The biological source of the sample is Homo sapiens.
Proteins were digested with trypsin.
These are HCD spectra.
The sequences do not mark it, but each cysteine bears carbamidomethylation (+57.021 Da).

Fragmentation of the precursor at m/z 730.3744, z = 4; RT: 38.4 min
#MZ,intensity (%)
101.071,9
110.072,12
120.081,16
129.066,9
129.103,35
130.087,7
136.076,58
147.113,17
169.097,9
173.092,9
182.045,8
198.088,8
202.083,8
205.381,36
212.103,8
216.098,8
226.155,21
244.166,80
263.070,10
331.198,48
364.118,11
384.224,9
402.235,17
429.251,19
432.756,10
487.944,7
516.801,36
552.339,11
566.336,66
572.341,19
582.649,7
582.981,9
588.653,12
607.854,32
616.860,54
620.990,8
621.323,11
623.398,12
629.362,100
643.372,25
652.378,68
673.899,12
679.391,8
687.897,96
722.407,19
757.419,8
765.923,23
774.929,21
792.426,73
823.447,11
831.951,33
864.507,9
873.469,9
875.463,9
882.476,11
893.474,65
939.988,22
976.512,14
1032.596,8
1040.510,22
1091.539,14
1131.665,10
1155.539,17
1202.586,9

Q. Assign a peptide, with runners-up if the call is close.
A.
* KPQRIPGSPAVTAASSNTDM(+15.99)TYGGLASPK | 99%

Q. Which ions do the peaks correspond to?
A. 101.07 immonium Q; 129.10 y1-H2O; 130.09 y1-NH3; 136.08 immonium Y; 147.11 y1; 169.10 b3-NH3++; 173.09 int(TA); 198.09 int(NT-H2O); 202.08 int(SN); 216.10 int(NT); 226.16 b2; 244.17 y2; 263.07 int(DM(+15.99)); 331.20 y3; 364.12 int(TDM(+15.99)); 384.22 y4-H2O; 402.24 y4; 432.76 b8++; 487.94 b15+++; 516.80 b10++; 566.34 b11++; 572.34 y6; 588.65 b18+++; 607.85 b12-H2O++; 616.86 b12++; 623.40 b5; 629.36 y7; 643.37 b13-H2O++; 652.38 b13++; 679.39 b14-NH3++; 687.90 b14++; 722.41 b15-H2O++; 765.92 b16-H2O++; 774.93 b16++; 792.43 y8; 831.95 b17++; 864.51 b8; 873.47 b18-H2O++; 875.46 y9-H2O; 882.48 b18++; 893.47 y9; 939.99 b19++; 976.51 y10-CH4SO; 1032.60 b10; 1040.51 y10; 1091.54 y11-CH4SO; 1131.67 b11; 1155.54 y11; 1202.59 b24++

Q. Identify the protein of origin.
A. E3 ubiquitin-protein ligase MYCBP2 (MYCBP2, O75592), residues 2327 to 2355.

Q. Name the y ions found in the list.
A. y1, y2, y3, y4, y6, y7, y8, y9, y10 and y11.